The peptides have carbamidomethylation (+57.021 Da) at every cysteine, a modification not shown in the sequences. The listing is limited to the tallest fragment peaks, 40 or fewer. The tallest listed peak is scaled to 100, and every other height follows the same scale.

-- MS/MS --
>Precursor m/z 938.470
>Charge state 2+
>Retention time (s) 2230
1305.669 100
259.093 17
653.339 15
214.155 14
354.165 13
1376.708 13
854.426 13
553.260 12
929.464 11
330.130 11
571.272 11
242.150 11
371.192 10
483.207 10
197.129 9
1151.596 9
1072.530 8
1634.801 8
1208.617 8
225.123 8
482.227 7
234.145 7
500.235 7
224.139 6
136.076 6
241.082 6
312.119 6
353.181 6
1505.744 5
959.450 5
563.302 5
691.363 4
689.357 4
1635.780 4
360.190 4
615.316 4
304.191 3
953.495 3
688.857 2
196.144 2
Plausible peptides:
  QLEEAPGPTVYQSEISK - near certain
Modified residues: none
Chemical formula: C82H130N20O30
Intensity explained: 90%
Backbone bonds with an ion: 11 of 16
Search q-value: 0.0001
Source protein: Sll5033 protein (sll5033, Q6ZEU7)
Taxon: Synechocystis sp.
Measured neutral mass: 1874.925 Da
Order not shown by the fragments: Q1-L2, P8-T9, S13-I15, S16-K17
Fragment ions: imm Y (136.08) | a2 (214.16) | b2-H2O (224.14) | b2-NH3 (225.12) | y2 (234.15) | internal EE-H2O (241.08) | b2 (242.15) | internal EE (259.09) | internal EEA-H2O (312.12) | internal EEA (330.13) | b3-H2O (353.18) | b3-NH3 (354.17) | b3 (371.19) | b4-H2O (482.23) | b4-NH3 (483.21) | b4 (500.24) | b5-H2O (553.26) | y5 (563.30) | b5 (571.27) | internal PGPTVY (615.32) | y12++ (653.34) | y13++ (688.86) | y6 (691.36) | y7 (854.43) | precursor-H2O++ (929.46) | y8 (953.50) | y10 (1151.60) | y11 (1208.62) | y12 (1305.67) | y13 (1376.71) | y14 (1505.74) | y15 (1634.80)

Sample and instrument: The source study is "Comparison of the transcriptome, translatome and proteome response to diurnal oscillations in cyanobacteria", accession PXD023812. Origin (species): Synechocystis sp. PCC 6803 substr. GT-I. Recorded for this sample: strain: PCC 6803 substrain GT-I; material: cells; medium: BG-11; setting: turbidostat photobioreactor, artificial day-night light regime, 7% CO2. The digestion used trypsin. Which instrument and fragmentation? Q Exactive HF and HCD.